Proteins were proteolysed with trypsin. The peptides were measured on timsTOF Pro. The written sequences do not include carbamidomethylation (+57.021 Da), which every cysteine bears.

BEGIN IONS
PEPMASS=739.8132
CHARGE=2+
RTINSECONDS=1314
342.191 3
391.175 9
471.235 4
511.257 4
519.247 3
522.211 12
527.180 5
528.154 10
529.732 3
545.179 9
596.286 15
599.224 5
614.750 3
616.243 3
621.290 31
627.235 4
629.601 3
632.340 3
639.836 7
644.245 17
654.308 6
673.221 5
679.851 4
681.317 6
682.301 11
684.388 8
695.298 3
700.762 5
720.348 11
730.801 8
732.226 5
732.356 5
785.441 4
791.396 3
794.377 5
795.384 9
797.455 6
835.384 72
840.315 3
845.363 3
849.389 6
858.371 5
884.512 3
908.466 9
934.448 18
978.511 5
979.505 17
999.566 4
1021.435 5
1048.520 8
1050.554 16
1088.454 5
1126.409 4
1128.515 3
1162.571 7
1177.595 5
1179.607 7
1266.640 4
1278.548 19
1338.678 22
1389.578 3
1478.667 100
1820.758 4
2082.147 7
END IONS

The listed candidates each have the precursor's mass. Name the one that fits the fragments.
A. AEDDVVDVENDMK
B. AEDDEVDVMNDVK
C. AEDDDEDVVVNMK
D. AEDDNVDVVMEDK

D, namely AEDDNVDVVMEDK. A count of matched b and y ions gives 1 for A, 1 for B, 1 for C and 9 for D.

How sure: 0.99
Fragment annotation:
- y7, 835.384
- y5, 621.290
- y11, 1278.548
- y8, 934.448
- b6, 644.245
- y4, 522.211
- y6, 720.348
- b5-NH3, 528.154
- b5, 545.179
- y3, 391.175
- precursor-H2O++, 730.801
- b10, 1088.454
- b5-H2O, 527.180
- b6-NH3, 627.235
- y12-H2O, 1389.578
- y12-H2O++, 695.298
- b8-H2O, 840.315